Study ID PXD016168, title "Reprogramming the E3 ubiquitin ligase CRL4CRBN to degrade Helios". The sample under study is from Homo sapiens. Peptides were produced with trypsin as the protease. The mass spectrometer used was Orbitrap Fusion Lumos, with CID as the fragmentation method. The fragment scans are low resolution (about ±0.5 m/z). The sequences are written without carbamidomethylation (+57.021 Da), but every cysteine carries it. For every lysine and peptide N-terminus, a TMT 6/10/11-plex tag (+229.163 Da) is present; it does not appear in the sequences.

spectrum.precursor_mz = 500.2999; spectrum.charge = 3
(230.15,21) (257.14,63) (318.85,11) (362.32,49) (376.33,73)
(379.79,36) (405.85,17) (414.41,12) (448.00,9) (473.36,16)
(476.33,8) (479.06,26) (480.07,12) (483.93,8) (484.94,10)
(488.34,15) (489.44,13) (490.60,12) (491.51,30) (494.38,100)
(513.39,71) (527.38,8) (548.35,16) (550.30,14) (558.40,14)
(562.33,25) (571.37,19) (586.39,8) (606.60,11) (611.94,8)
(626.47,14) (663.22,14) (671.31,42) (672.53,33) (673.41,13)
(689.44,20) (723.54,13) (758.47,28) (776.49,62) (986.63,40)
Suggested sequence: NLTMSPLHK
Assignment confidence: 99%
Formula: C61[13C]8H117N15[15N]2O17S; Calculated mass: 1497.8743 Da; Matched intensity: 53%; Taxon: Homo sapiens; Neutral mass: 1497.878 Da
Interpreted peaks: y2 2+ at 257.14 | y4 2+ at 362.32 | y1 at 376.33 | b5-H2O 2+ at 379.79 | y5 2+ at 405.85 | b7-H2O 2+ at 484.94 | y2 at 513.39 | b3 at 558.40 | b8 2+ at 562.33 | y3 at 626.47 | b4 at 689.44 | y4 at 723.54 | b5-H2O at 758.47 | b5 at 776.49 | b7 at 986.63